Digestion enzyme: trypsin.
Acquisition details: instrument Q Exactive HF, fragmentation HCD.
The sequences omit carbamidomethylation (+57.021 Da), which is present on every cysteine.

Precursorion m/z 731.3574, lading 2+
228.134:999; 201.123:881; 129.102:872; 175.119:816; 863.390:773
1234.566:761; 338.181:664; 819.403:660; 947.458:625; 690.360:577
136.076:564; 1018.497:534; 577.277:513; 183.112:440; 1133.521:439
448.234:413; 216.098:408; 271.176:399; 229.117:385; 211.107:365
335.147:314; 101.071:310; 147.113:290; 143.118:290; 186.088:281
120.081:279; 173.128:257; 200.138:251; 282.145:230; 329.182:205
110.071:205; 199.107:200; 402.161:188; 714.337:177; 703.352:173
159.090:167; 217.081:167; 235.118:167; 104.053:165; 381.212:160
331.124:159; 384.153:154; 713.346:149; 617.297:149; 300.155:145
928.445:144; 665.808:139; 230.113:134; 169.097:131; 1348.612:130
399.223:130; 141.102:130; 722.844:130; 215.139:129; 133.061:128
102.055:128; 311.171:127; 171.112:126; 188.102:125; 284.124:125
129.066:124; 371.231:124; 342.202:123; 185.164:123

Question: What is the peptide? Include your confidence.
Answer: INTDAQELELCR
Estimated probability: 99%

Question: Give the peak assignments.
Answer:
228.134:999 b(2); 201.123:881 unassigned; 129.102:872 unassigned; 175.119:816 y(1); 863.390:773 unassigned
1234.566:761 y(10); 338.181:664 unassigned; 819.403:660 y(6); 947.458:625 y(7); 690.360:577 y(5)
136.076:564 unassigned; 1018.497:534 y(8); 577.277:513 y(4); 183.112:440 unassigned; 1133.521:439 y(9)
448.234:413 y(3); 216.098:408 int NT; 271.176:399 unassigned; 229.117:385 unassigned; 211.107:365 b(2)-NH3
335.147:314 y(2); 101.071:310 imm. Q; 147.113:290 unassigned; 143.118:290 unassigned; 186.088:281 unassigned
120.081:279 unassigned; 173.128:257 unassigned; 200.138:251 a(2); 282.145:230 unassigned; 329.182:205 b(3)
110.071:205 unassigned; 199.107:200 unassigned; 402.161:188 int NTDA; 714.337:177 unassigned; 703.352:173 unassigned
159.090:167 unassigned; 217.081:167 int TD; 235.118:167 unassigned; 104.053:165 unassigned; 381.212:160 unassigned
331.124:159 int NTD; 384.153:154 unassigned; 713.346:149 unassigned; 617.297:149 unassigned; 300.155:145 unassigned
928.445:144 unassigned; 665.808:139 y(11)-H2O²⁺; 230.113:134 unassigned; 169.097:131 unassigned; 1348.612:130 y(11)
399.223:130 unassigned; 141.102:130 unassigned; 722.844:130 precursor-NH3²⁺; 215.139:129 unassigned; 133.061:128 unassigned
102.055:128 imm. E; 311.171:127 b(3)-H2O; 171.112:126 unassigned; 188.102:125 int NT-CO; 284.124:125 unassigned
129.066:124 unassigned; 371.231:124 unassigned; 342.202:123 unassigned; 185.164:123 unassigned

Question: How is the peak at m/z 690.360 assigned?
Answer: That's y(5) at m/z 690.360, in other words the last 5 residues (LELCR), charge 1+.